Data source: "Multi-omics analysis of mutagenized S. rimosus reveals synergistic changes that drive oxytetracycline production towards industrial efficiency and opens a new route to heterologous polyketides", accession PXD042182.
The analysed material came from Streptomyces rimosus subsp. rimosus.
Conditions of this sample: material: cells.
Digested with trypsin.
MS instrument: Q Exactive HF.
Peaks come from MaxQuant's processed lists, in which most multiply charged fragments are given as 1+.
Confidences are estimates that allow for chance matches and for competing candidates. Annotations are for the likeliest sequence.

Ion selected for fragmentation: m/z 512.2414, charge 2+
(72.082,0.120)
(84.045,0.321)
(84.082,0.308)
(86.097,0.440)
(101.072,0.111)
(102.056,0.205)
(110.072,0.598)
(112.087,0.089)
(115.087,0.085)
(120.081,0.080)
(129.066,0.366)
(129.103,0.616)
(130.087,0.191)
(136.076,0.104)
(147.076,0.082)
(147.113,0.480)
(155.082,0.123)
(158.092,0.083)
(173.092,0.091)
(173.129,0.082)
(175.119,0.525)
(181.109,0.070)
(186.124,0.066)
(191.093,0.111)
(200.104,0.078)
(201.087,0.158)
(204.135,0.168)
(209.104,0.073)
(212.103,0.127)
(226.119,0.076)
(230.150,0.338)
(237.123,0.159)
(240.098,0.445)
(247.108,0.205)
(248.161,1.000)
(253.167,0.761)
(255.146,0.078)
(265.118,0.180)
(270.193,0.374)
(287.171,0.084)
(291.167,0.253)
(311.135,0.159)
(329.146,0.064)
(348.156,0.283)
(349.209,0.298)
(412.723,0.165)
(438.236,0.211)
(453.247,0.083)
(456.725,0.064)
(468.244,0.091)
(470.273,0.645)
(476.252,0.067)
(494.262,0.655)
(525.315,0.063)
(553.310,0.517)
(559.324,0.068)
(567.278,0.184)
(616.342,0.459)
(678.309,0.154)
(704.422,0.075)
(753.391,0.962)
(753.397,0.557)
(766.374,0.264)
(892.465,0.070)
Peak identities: y_1 +K (147.113), y_2 +G (204.135), y_3 +S (291.167), y_4 +F (438.236), y_5 +E (567.278), y_7 +AQ (766.374), b_3 +EQA (329.146), y_1-H2O (129.103), y_1-NH3 (130.087), y_2-H2O (186.124), y_6-NH3 (678.309), b_2-H2O (240.098), b_3-H2O (311.135), a_1 (102.056), Imm-E-H2O (84.045), Imm-K-NH3 (84.082), Imm-Q (101.072), Imm-F (120.081)
What it could be:
  EQAQEFSGK	0.99
Chemical formula: C43H66N12O17; Explained intensity: 27%; Bond coverage: 7 of 8; Source protein: DSBA-like thioredoxin domain protein (SRIMR7_29765, A0ABY3Z9Y3); Species: Streptomyces rimosus; Order not shown by the fragments: E1-Q2